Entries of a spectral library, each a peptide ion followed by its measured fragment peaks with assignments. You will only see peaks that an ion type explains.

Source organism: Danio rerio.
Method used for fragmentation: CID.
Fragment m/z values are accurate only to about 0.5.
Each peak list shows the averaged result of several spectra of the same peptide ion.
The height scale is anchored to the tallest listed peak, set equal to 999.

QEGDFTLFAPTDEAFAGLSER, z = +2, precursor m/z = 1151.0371
391.20; 84 (y3)
560.40; 99 (b5-17)
632.40; 116 (y6)
661.40; 54 (b6-17)
773.40; 69 (b7-18)
774.40; 96 (b7-17)
779.40; 91 (y7)
850.60; 62 (y8)
920.40; 75 (b8-18)
921.40; 188 (b8-17)
922.40; 72 (b8-17 isotope)
938.40; 71 (b8)
961.40; 40 (y9-18)
979.60; 121 (y9)
980.40; 50 (y9 isotope)
991.60; 60 (b9-18)
992.40; 135 (b9-17)
993.60; 95 (b9-17 isotope)
1009.60; 93 (b9)
1010.40; 58 (b9 isotope)
1142.00; 230 (parent-18(2+))
1143.00; 408 (parent-17(2+))
1274.60; 61 (y12-18)
1292.60; 999 (y12)
1293.60; 617 (y12 isotope)
1322.60; 43 (b12)
1363.80; 625 (y13)
1364.80; 450 (y13 isotope)
1510.60; 292 (y14)
1623.80; 109 (y15)
1624.80; 75 (y15 isotope)
1724.80; 58 (y16)
1725.80; 71 (y16 isotope)
Chance of being right: 0.99